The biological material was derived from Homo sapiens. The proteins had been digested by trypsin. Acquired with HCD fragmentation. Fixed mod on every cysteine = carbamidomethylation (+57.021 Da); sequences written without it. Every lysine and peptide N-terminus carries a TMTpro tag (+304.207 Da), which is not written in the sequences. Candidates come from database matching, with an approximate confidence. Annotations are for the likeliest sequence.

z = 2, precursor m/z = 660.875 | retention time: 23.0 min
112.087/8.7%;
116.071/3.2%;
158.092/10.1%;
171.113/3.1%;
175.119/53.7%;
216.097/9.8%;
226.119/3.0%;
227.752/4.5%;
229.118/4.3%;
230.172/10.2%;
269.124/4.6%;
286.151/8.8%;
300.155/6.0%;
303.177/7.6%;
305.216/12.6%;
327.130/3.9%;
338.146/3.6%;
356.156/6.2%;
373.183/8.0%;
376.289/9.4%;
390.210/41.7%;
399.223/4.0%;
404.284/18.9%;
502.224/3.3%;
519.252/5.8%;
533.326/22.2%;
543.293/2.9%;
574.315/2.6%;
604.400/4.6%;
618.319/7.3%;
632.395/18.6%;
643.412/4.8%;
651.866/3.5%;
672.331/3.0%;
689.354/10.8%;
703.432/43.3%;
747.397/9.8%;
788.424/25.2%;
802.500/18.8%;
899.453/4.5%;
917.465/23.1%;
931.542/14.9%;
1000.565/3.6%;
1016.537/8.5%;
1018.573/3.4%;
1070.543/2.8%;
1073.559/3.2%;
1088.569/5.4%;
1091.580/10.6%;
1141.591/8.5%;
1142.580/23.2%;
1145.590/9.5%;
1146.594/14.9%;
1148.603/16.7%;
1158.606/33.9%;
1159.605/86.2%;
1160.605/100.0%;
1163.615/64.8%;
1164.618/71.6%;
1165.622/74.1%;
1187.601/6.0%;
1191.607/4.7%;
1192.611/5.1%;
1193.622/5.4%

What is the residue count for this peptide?
Residue count: 9.

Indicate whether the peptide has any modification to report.
None.

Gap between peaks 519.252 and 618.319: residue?
The distance between the peaks is 99.067, which fits the residue mass of valine (V), 99.068.

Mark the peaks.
{"y1 +R": 175.119, "y2 +Q": 303.177, "y3 +S": 390.210, "y4 +E": 519.252, "y5 +V": 618.319, "y6 +A": 689.354, "y7 +V": 788.424, "y8 +E": 917.465, "b1 +V": 404.284, "b2 +E": 533.326, "b3 +V": 632.395, "b4 +A": 703.432, "b5 +V": 802.500, "b6 +E": 931.542, "b7 +S": 1018.573, "y1-NH3": 158.092, "y2-NH3": 286.151, "y3-NH3": 373.183, "y4-NH3": 502.224, "y6-NH3": 672.331, "y8-H2O": 899.453, "b7-H2O": 1000.565, "a1": 376.289, "a3": 604.400, "precursor-H2O++": 651.866, "int. EVA": 300.155, "int. EVAV": 399.223, "immonium R-NH3": 112.087, "intact tag": 305.216}

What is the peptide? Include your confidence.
{"VEVAVESQR": "99%"}

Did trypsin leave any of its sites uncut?
There are none.

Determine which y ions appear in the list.
y1, y2, y3, y4, y5, y6, y7 and y8.

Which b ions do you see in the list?
b1, b2, b3, b4, b5, b6 and b7.